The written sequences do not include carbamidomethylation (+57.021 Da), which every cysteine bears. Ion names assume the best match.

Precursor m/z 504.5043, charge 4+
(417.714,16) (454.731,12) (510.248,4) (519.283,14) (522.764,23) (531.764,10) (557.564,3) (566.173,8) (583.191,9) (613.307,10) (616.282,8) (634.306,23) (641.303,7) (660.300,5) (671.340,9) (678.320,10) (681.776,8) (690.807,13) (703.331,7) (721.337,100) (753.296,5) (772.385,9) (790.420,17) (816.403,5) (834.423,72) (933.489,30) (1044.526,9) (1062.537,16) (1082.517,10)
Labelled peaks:
y4+: 519.283
y5+: 634.306
y6+: 721.337
y7+: 834.423
y7++: 417.714
y8+: 933.489
y9+: 1062.537
y9++: 531.764
y10++: 613.307
b7+: 790.420
b9+: 1082.517
y6-H2O+: 703.331
y7-H2O+: 816.403
y9-H2O+: 1044.526
y9-H2O++: 522.764
Possible sequences: {"FKEISNAYEVLSDDEKK": "highly likely"}
Modified residues: none; Calculated mass: 2013.9895 Da; Precursor mass error: -0.7 ppm; Bonds covered: 7 of 16; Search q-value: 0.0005; Neutral mass: 2013.988 Da; Order not fixed by the main ion series: F1-A7, D14-K17

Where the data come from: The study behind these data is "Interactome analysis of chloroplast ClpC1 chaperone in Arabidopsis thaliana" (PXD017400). Sample organism: Arabidopsis thaliana. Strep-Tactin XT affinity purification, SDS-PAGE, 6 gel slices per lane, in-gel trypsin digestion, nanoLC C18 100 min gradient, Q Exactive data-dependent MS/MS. Enzymatic digestion was performed using trypsin. What were the spectra measured on? Q Exactive.